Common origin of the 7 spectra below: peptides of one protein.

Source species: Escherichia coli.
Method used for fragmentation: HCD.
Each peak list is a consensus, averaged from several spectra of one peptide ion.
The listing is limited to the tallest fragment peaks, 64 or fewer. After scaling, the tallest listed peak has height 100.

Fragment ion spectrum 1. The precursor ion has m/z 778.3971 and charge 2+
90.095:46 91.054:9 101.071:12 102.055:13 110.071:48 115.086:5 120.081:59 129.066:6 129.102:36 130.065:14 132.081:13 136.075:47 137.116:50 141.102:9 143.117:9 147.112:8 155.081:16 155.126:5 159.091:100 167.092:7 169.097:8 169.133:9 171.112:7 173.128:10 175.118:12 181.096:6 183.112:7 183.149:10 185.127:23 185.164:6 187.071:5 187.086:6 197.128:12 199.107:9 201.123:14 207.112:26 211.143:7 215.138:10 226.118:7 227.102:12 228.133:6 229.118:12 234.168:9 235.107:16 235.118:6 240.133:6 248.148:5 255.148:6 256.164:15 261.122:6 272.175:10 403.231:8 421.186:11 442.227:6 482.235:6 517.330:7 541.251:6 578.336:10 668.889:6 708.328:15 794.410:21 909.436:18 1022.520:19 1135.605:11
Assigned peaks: 185.127: y1+, 256.164: y2+, 442.227: y4+, 578.336: y5+, 794.410: y7+, 909.436: y8+, 1022.520: y9+, 1135.605: y10+, 235.107: b2+, 421.186: b3+, 207.112: a2+, 102.055: immonium E, 120.081: immonium F, 159.091: immonium W
Peptide: SFWLLDSEK[+8.0142]GEAR[+10.0083]
Estimated confidence: 0.99

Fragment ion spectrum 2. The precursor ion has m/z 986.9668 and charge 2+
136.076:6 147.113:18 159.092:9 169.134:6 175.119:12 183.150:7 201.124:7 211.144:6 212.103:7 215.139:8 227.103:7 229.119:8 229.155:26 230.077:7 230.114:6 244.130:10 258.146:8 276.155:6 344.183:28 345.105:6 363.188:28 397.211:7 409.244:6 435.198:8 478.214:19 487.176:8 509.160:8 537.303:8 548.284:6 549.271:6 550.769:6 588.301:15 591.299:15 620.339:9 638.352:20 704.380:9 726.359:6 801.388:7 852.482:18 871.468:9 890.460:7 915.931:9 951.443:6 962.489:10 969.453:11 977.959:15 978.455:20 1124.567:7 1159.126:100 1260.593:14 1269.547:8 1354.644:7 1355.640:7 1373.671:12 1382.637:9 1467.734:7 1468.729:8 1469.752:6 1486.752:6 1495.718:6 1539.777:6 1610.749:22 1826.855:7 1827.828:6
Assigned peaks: 147.113: y1+, 276.155: y2+, 363.188: y3+, 478.214: y4+, 591.299: y5+, 704.380: y6+, 890.460: y7+, 1124.567: y9+, 801.388: y13++, 915.931: y15++, 951.443: y16++, 509.160: b5+, 1269.547: b11+, 1382.637: b12+, 1495.718: b13+, 1610.749: b14+, 258.146: y2-H2O+, 1354.644: a12+, 1467.734: a13+, 977.959: parent-H2O++, 978.455: parent-NH3++, 159.092: immonium W, 1355.640: a12+ M+1, 1468.729: a13+ M+1, 1469.752: a13+ M+2
Peptide: AANDDLLNSFWLLDSEK plus a sodium ion in place of a proton (+21.982 Da), site not determined
Estimated confidence: 0.99

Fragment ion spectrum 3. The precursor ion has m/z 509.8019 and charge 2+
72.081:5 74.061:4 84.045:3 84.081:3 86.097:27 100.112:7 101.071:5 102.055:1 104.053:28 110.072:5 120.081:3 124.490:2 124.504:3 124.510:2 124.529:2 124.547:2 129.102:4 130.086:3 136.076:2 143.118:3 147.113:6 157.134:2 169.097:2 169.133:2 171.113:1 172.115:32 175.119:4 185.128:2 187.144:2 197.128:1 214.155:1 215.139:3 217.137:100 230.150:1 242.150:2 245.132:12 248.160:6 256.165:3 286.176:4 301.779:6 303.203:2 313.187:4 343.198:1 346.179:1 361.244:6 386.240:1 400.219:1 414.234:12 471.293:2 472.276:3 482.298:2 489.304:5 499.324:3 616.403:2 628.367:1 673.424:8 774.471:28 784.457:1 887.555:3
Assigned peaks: 147.113: y1+, 248.160: y2+, 361.244: y3+, 489.304: y4+, 616.403: y5+, 673.424: y6+, 774.471: y7+, 887.555: y8+, 245.132: b2+, 346.179: b3+, 129.102: y1-H2O+, 130.086: y1-NH3+, 230.150: y2-H2O+, 471.293: y4-H2O+, 472.276: y4-NH3+, 217.137: a2+, 157.134: internal-GI[+14.0157]-CO, 185.128: internal-GI[+14.0157], 187.144: internal-IT-CO, 197.128: internal-IT-H2O, 214.155: internal-QI-CO, 215.139: internal-IT, 242.150: internal-QI, 256.165: internal-I[+14.0157]Q, 286.176: internal-TGI[+14.0157], 313.187: internal-GI[+14.0157]Q, 343.198: internal-QIT, 414.234: internal-TGI[+14.0157]Q, 74.061: immonium T, 84.045: immonium Q-NH3, 84.081: immonium K-NH3, 86.097: immonium L/I, 101.071: immonium Q, 104.053: immonium M
Peptide: MITGI[+14.0157]QITK
Estimated confidence: 0.99

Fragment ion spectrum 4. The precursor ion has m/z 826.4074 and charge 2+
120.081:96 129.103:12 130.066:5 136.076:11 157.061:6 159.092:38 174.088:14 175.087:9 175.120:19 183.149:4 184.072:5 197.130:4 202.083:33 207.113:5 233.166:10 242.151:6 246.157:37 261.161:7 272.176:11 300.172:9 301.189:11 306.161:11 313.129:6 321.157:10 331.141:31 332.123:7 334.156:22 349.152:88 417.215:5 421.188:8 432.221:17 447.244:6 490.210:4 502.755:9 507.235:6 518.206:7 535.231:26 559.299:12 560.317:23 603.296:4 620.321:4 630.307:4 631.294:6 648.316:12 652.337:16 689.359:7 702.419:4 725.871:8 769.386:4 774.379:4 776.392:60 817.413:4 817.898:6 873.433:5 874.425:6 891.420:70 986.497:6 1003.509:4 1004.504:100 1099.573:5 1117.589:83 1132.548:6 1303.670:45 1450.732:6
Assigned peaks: 175.120: y1+, 246.157: y2+, 432.221: y4+, 560.317: y5+, 689.359: y6+, 776.392: y7+, 891.420: y8+, 1004.504: y9+, 502.755: y9++, 1117.589: y10+, 559.299: y10++, 1303.670: y11+, 652.337: y11++, 1450.732: y12+, 725.871: y12++, 769.386: y13++, 202.083: b2+, 349.152: b3+, 535.231: b4+, 648.316: b5+, 986.497: y9-H2O+, 1099.573: y10-H2O+, 184.072: b2-H2O+, 331.141: b3-H2O+, 332.123: b3-NH3+, 518.206: b4-NH3+, 630.307: b5-H2O+, 631.294: b5-NH3+, 174.088: a2+, 321.157: a3+, 507.235: a4+, 620.321: a5+, 817.898: parent-NH3++, 272.176: internal-WL-CO, 300.172: internal-WL, 306.161: internal-FW-CO, 334.156: internal-FW, 421.188: internal-SFW, 447.244: internal-FWL, 120.081: immonium F, 159.092: immonium W
Peptide: NSFWLLDSEKGEAR
Estimated confidence: 0.99

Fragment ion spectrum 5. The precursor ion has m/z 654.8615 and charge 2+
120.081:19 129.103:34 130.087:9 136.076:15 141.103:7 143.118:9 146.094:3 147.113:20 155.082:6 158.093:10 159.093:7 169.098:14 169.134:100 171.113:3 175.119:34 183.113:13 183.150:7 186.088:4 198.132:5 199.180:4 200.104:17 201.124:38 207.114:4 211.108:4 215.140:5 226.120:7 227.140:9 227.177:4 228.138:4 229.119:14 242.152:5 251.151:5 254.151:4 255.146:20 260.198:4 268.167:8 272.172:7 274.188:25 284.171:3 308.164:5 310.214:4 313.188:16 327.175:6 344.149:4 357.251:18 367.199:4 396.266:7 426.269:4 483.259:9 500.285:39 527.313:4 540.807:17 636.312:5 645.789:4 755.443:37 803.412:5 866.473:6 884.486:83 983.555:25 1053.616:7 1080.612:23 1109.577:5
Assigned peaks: 175.119: y1+, 274.188: y2+, 500.285: y4+, 755.443: y6+, 884.486: y7+, 983.555: y8+, 1080.612: y9+, 540.807: y9++, 229.119: b2+, 158.093: y1-NH3+, 483.259: y4-NH3+, 866.473: y7-H2O+, 211.108: b2-H2O+, 308.164: b3-H2O+, 201.124: a2+, 254.151: internal-K[+27.9949]P
Peptide: EVPVEVK[+27.9949]PEVR
Estimated confidence: 0.99

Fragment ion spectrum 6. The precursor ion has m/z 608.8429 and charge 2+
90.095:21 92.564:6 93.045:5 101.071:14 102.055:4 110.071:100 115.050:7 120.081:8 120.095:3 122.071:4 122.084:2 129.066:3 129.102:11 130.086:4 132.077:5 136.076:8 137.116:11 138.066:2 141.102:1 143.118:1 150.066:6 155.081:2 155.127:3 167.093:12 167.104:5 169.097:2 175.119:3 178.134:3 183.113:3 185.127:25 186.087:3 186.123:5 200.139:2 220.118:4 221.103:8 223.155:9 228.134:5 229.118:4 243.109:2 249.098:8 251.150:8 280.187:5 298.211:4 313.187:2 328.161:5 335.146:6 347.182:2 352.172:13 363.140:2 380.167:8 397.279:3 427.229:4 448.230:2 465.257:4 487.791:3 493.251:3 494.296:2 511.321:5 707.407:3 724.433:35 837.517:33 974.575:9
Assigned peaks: 185.127: y1+, 298.211: y2+, 397.279: y3+, 511.321: y4+, 724.433: y6+, 837.517: y7+, 974.575: y8+, 487.791: y8++, 115.050: b2+, 243.109: b3+, 380.167: b4+, 493.251: b5+, 494.296: y4-NH3+, 707.407: y6-NH3+, 363.140: b4-NH3+, 352.172: a4+, 465.257: a5+, 186.087: internal-GQ, 200.139: internal-LN-CO, 223.155: internal-HL-CO, 228.134: internal-LN, 251.150: internal-HL, 313.187: internal-VNV, 328.161: internal-NVN, 427.229: internal-NVNV, 101.071: immonium Q, 110.071: immonium H
Peptide: GGQHLNVNVLR[+10.0083]
Estimated confidence: 0.99

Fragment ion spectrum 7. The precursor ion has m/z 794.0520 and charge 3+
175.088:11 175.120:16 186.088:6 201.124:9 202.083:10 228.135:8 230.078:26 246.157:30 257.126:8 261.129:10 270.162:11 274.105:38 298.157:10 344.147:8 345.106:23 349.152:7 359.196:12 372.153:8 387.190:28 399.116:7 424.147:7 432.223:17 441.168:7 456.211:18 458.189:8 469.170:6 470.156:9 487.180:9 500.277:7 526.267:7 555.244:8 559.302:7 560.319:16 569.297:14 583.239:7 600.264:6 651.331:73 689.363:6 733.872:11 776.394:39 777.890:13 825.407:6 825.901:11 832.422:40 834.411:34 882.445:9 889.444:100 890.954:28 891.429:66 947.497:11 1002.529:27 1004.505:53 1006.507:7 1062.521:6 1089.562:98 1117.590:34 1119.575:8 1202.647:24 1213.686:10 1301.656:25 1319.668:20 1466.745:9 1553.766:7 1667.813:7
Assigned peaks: 175.120: y1+, 246.157: y2+, 432.223: y4+, 560.319: y5+, 689.363: y6+, 776.394: y7+, 891.429: y8+, 1004.505: y9+, 1117.590: y10+, 559.302: y10++, 1466.745: y12+, 733.872: y12++, 1553.766: y13+, 1667.813: y14+, 834.411: y14++, 890.954: y15++, 947.497: y16++, 1062.521: y18++, 257.126: b3+, 372.153: b4+, 487.180: b5+, 600.264: b6+, 825.407: y14-H2O++, 825.901: y14-NH3++, 882.445: y15-NH3++, 469.170: b5-H2O+, 470.156: b5-NH3+, 583.239: b6-NH3+, 344.147: internal-DDL, 345.106: internal-NDD, 458.189: internal-NDDL
Peptide: AANDDLLNSF[+15.9949]WLLDSEKGEAR
Estimated confidence: 0.99

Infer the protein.
Autonomous glycyl radical cofactor (grcA, P68066).

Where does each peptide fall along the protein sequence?
MITGIQITK (1-9), AANDDLLNSFWLLDSEK (10-26), AANDDLLNSFWLLDSEKGEAR (10-30), NSFWLLDSEKGEAR (17-30), SFWLLDSEKGEAR (18-30), EVPVEVKPEVR (56-66), GGQHLNVNVLR (69-79).

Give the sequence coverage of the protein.
52/127 residues (41%).